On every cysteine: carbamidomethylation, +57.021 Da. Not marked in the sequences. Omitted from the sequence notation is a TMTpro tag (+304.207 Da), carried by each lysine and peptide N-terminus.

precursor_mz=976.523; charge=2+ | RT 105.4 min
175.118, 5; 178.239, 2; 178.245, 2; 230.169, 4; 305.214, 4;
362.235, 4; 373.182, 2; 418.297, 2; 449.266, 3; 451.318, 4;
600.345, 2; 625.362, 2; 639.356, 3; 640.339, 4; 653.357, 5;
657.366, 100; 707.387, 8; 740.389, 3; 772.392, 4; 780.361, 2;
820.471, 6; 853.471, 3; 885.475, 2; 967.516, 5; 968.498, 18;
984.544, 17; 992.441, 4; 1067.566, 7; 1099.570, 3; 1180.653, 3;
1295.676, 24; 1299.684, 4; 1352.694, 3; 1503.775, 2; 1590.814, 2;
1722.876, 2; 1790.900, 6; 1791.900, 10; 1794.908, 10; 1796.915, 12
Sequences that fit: {"GSGFSLDVIDGPISQR": 0.99}
Backbone bonds with an ion: 11 of 15
Fragment annotation:
y1+: 175.118
cleaved tag: 305.214
b1+: 362.235
y3-NH3+: 373.182
b2+: 449.266
y5+: 600.345
a4+: 625.362
y6-H2O+: 639.356
y6-NH3+: 640.339
b4+: 653.357
y6+: 657.366
b5+: 740.389
y7+: 772.392
b6+: 853.471
y8+: 885.475
precursor-H2O++: 967.516
b7+: 968.498
y9+: 984.544
b8+: 1067.566
y10+: 1099.570
b9+: 1180.653
b10+: 1295.676
y12+: 1299.684
b11+: 1352.694
y14+: 1503.775
y15+: 1590.814
Apparently also in the isolation window: SSVELPPYSGTVLCGTQAVDKLPDGQEYQR [z=4] - b4+ 707.387, y6+ 780.361, b5+ 820.471, y8+ 992.441

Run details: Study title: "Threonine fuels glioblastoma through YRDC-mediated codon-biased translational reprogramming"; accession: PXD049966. The sample analysed here came from Homo sapiens. Conditions of this sample: strain: GSC456; material: glioblastoma stem cells; health: glioblastoma; fraction: 04. Cleavage enzyme: trypsin. Run on Orbitrap Fusion Lumos, fragmented with HCD.